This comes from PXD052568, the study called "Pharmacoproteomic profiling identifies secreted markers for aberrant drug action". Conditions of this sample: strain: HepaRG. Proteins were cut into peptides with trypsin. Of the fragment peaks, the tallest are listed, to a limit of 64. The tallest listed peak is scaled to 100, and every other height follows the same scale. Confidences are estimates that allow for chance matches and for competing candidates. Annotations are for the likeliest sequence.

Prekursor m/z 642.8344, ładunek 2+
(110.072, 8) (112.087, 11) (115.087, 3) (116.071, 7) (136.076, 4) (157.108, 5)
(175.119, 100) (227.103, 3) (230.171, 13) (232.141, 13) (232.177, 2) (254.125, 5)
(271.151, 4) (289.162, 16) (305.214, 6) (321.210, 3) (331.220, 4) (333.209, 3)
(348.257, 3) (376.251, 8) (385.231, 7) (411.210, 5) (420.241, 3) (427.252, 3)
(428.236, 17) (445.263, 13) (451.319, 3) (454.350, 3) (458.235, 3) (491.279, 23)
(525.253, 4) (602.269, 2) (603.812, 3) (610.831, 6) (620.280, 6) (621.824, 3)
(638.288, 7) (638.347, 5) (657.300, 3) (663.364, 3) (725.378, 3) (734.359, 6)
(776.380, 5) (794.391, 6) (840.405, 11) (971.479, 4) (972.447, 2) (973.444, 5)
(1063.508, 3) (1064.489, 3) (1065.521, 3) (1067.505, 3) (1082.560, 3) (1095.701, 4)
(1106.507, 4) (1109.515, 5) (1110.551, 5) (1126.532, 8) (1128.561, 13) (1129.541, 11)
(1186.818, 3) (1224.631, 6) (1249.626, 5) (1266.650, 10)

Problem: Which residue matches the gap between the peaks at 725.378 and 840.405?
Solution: A difference of 115.027 is observed; it matches aspartate (D), residue mass 115.027.

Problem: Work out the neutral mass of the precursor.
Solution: It comes to 1283.654 Da, via (m/z − 1.00728) × 2.

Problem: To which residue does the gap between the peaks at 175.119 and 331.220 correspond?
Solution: Measured gap 156.101 versus residue mass 156.101: a match to arginine (R).

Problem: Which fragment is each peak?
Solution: 112.087 immonium R-NH3; 157.108 y(1)-H2O; 175.119 y(1); 271.151 internal NR; 305.214 whole tag; 331.220 y(2); 348.257 a(1); 376.251 b(1); 427.252 y(3)-H2O; 428.236 y(3)-NH3; 445.263 y(3); 491.279 b(2); 638.347 b(3); 725.378 b(4); 776.380 y(6)-H2O; 794.391 y(6); 840.405 b(5); 1082.560 a(7); 1110.551 b(7)

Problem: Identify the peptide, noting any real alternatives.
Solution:
  (tmtpro)-ADFSDNRR (prob. 0.99)

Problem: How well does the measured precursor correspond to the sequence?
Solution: Calc. m/z 642.8344, error 0.0 ppm.

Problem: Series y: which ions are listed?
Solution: y1, y2, y3 and y6.